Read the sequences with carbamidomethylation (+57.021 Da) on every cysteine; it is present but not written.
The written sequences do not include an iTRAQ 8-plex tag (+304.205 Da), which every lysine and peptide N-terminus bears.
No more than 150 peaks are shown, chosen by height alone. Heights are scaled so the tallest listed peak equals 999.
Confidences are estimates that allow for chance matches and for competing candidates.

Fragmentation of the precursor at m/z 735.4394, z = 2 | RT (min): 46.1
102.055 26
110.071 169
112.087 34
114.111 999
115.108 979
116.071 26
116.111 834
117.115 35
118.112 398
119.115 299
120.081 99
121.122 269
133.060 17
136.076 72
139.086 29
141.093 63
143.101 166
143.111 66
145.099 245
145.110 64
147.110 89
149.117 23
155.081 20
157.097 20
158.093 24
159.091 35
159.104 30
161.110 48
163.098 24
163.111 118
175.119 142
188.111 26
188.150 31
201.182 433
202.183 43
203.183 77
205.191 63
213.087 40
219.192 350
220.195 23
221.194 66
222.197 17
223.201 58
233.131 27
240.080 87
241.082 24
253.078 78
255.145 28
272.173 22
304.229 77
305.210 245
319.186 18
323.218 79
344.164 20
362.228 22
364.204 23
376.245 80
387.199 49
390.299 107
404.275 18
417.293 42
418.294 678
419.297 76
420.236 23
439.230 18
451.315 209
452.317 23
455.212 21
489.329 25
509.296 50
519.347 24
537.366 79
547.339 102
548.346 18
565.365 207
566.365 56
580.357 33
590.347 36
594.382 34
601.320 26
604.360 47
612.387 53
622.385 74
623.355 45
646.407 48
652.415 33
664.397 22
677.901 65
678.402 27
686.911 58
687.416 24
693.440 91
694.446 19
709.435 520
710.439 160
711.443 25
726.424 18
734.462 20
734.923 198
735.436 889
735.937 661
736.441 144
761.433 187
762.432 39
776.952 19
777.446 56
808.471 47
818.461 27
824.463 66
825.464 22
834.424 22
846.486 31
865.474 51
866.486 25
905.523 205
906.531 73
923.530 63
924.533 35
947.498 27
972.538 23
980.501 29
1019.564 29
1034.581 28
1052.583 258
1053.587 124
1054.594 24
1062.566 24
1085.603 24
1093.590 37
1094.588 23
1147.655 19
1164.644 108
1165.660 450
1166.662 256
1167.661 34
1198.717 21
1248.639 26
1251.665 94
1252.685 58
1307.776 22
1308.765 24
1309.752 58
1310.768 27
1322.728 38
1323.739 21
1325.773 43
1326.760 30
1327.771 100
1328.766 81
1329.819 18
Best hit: LEVDGPGLLRP
Match confidence: 99%
Next best: none
Molecular formula: C59[13C]7H112N17[15N]O19
Monoisotopic mass: 1468.8556 Da
Error: +5.9 ppm
Intensity explained: 55%
Protein: protein-glutamine gamma-glutamyltransferase (B6CGM1)
Location: 700-710
Peptide ends: one end was not made by the enzyme
Order not fixed by the main ion series: P6-G7
Matched peaks:
* 102.06 = Imm-E
* 112.09 = Imm-R-NH3
* 114.11 = reporter ion
* 115.11 = reporter ion
* 116.11 = reporter ion
* 117.12 = reporter ion
* 118.11 = reporter ion
* 119.12 = reporter ion
* 121.12 = reporter ion
* 255.15 = y2-NH3
* 272.17 = y2
* 390.30 = a1
* 418.29 = b1
* 419.30 = b1 isotope
* 519.35 = a2
* 547.34 = b2
* 548.35 = b2 isotope
* 646.41 = b3
* 652.42 = y6
* 677.90 = b10 2+
* 678.40 = b10 2+ isotope
* 709.44 = y7
* 710.44 = y7 isotope
* 711.44 = y7 2nd isotope
* 726.42 = precursor-H2O 2+
* 735.44 = precursor 2+
* 735.94 = precursor 2+ isotope
* 736.44 = precursor 2+ 2nd isotope
* 761.43 = b4
* 762.43 = b4 isotope
* 818.46 = b5
* 824.46 = y8
* 825.46 = y8 isotope
* 905.52 = y9-H2O
* 906.53 = y9-H2O isotope
* 923.53 = y9
* 924.53 = y9 isotope
* 972.54 = b7
* 1034.58 = y10-H2O
* 1052.58 = y10
* 1053.59 = y10 isotope
* 1054.59 = y10 2nd isotope
* 1085.60 = b8
* 1198.72 = b9

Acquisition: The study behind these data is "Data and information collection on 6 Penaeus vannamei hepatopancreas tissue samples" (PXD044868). The sample derives from Penaeus vannamei. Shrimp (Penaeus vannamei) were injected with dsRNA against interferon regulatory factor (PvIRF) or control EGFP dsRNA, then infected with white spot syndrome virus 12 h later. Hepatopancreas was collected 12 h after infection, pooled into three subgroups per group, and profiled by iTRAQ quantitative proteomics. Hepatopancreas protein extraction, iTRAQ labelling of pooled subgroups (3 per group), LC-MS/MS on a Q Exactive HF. Recorded for this sample: material: hepatopancreas; treatment: white spot syndrome virus infection; time: 12 h post infection. The peptides come from proteins digested with trypsin. Instrument of acquisition: Q Exactive HF.